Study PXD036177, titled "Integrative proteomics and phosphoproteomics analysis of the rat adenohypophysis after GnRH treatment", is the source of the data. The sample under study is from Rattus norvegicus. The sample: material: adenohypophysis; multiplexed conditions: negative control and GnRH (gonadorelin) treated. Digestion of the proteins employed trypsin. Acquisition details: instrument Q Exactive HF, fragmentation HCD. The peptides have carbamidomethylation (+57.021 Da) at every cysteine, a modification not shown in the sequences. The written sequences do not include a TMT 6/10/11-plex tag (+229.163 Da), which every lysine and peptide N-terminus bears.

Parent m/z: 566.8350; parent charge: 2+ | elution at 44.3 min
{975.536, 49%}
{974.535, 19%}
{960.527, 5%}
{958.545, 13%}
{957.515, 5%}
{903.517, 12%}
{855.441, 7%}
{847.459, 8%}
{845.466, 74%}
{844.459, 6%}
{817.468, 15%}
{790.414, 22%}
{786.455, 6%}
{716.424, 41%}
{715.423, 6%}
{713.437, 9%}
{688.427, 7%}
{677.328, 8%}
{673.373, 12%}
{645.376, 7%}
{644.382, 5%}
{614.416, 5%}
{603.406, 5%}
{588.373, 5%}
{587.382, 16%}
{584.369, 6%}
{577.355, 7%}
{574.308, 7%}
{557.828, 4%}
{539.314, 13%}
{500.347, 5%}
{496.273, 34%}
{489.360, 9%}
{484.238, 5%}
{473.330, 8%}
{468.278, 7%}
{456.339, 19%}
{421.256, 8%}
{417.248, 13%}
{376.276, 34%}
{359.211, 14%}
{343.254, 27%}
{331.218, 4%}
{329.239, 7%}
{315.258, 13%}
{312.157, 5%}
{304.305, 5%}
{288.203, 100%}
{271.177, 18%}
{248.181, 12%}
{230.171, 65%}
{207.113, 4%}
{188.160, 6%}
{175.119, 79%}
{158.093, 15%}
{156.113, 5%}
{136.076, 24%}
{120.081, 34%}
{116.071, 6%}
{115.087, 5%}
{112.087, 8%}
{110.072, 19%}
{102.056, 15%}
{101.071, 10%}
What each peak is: {"y2": 288.203, "y1": 175.119, "b5": 845.466, "whole tag": 230.171, "b4": 716.424, "b1": 343.254, "y6": 790.414, "b2": 456.339, "y2-17": 271.177, "b3": 587.382, "y1-17": 158.093, "imm(E)": 102.056, "a5": 817.468, "b6": 958.545, "y3": 417.248, "a1": 315.258, "imm(R-17)": 112.087, "y5": 677.328, "a4": 688.427, "p-18^2": 557.828}
Best hit: ILMEEIR - medium, 75%; alternatively LLMEELR - very low, 25%
Precursor neutral mass: 1131.655 Da